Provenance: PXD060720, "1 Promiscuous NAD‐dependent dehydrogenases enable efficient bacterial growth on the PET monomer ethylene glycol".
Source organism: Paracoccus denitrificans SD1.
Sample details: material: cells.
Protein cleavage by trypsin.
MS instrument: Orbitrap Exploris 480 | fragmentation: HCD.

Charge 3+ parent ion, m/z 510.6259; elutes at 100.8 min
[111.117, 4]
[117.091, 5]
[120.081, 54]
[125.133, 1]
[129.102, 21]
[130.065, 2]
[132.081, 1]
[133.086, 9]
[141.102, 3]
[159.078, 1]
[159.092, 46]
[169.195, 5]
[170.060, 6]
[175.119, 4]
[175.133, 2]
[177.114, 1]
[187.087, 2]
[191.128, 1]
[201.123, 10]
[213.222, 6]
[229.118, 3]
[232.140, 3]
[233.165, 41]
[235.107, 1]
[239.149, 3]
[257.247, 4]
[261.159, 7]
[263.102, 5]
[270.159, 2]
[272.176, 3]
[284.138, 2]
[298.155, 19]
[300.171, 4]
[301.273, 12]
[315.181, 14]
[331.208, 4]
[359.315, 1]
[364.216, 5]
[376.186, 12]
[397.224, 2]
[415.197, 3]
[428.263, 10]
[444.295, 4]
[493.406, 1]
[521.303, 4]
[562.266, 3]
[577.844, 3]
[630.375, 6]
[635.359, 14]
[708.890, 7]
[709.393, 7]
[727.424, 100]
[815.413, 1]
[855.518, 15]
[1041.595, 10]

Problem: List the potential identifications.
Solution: LFDIWKPWLVGR
Assignment confidence: 0.99
Competing matches: none close

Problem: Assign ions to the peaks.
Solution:
Imm-F: 120.081
Imm-W: 159.092
y1: 175.119
DI-CO internal: 201.123
DI internal: 229.118
y2: 232.140
a2: 233.165
FD-CO internal: 235.107
b2: 261.159
FD internal: 263.102
IW-CO internal: 272.176
PW internal: 284.138
IW internal: 300.171
WK internal: 315.181
y3: 331.208
y6(2+): 364.216
b3: 376.186
PWL internal: 397.224
DIW internal: 415.197
y7(2+): 428.263
y4: 444.295
y8(2+): 521.303
FDIW internal: 562.266
y9(2+): 577.844
y5: 630.375
y10(2+): 635.359
y11(2+): 708.890
y11(2+) iso1: 709.393
y6: 727.424
y7: 855.518
y8: 1041.595

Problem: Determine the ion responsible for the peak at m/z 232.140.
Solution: The ion y2 accounts for m/z 232.140: the last 2 residues (GR), charge 1+.

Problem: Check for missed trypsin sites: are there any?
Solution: None.

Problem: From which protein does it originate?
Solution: Phosphatidylglycerophosphatase A (Pden_3666, A1B889), residues 114 to 125.

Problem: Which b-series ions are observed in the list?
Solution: b2 and b3.